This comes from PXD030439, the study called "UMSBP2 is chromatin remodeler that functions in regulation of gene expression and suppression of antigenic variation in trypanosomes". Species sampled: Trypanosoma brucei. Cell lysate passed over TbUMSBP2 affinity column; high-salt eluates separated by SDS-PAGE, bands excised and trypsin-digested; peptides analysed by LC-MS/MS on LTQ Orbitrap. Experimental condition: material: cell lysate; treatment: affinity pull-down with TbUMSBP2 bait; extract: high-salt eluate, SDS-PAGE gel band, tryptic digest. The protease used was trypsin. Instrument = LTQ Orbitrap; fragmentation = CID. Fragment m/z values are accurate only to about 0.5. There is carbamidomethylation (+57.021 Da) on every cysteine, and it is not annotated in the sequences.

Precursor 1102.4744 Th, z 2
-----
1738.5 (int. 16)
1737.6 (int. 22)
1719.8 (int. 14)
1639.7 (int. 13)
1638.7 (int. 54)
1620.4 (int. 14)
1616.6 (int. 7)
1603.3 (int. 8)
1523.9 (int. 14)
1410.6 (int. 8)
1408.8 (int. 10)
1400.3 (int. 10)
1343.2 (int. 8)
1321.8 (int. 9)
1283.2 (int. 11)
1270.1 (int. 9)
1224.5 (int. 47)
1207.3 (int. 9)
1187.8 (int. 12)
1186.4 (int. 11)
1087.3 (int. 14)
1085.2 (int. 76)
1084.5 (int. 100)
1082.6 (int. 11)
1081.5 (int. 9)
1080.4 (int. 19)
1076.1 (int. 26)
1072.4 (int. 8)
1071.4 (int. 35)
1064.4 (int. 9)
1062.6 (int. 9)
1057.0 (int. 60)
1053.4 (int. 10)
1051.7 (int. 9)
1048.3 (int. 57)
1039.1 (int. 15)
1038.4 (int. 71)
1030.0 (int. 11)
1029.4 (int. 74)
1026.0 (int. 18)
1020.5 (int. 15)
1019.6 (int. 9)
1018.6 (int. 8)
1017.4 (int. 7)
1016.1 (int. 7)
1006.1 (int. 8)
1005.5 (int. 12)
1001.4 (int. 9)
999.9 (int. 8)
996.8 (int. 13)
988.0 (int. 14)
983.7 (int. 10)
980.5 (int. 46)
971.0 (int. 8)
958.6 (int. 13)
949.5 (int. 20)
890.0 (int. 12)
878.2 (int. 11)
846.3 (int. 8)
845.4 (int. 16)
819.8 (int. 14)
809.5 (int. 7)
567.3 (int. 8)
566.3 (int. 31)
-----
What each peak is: y4 (566.3), y8 (980.5), y14 (1616.6), y17++ (1005.5), b8 (845.4), b10 (1071.4), b11 (1224.5), b13 (1410.6), b15 (1638.7), b16 (1737.6), b17++ (949.5), b18++ (1029.4), b10-H2O (1053.4), b16-H2O (1719.8), y4 iso1 (567.3), b8 iso1 (846.3), b10 iso1 (1072.4), b15 iso1 (1639.7), b16 iso1 (1738.5)
Suggested sequence: GHYTEGAELIDSVLDVCCK with a calcium ion in place of two protons (+37.947 Da) (unlocalised) (confidence 0.90)
Protein: Tubulin beta chain (TB927.1.2330, Q4GYY6)